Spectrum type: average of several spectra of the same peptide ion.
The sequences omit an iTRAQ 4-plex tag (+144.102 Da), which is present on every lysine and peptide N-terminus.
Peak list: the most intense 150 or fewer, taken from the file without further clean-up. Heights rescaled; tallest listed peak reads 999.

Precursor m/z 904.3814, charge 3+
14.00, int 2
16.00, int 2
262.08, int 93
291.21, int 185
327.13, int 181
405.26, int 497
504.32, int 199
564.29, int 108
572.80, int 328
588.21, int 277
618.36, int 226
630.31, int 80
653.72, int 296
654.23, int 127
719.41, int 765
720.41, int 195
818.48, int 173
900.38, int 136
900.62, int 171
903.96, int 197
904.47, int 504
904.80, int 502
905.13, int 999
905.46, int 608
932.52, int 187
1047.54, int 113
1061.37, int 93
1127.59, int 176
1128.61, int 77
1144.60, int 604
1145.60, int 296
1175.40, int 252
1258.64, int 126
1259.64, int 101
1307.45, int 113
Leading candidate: YM(+15.99)M(+15.99)DDDNNMM(+15.99)NPDNVTNVNK [0.85]; else YM(+15.99)M(+15.99)DDDNNM(+15.99)MNPDNVTNVNK [0.15]
Stretches of unproven order: Y1-N8, M9-M10
Peak labels (first sequence):
291.21 y1
405.26 y2
504.32 y3
618.36 y4
719.41 y5
818.48 y6
932.52 y7
1047.54 y8
1144.60 y9
572.80 y9(2+)
1258.64 y10
1175.40 b8
564.29 y9-NH3(2+)
262.08 M(+15.99)N internal
327.13 NPD internal
720.41 y5 M+1
1145.60 y9 M+1
1259.64 y10 M+1

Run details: Species: Plasmodium falciparum. Method used for fragmentation: HCD.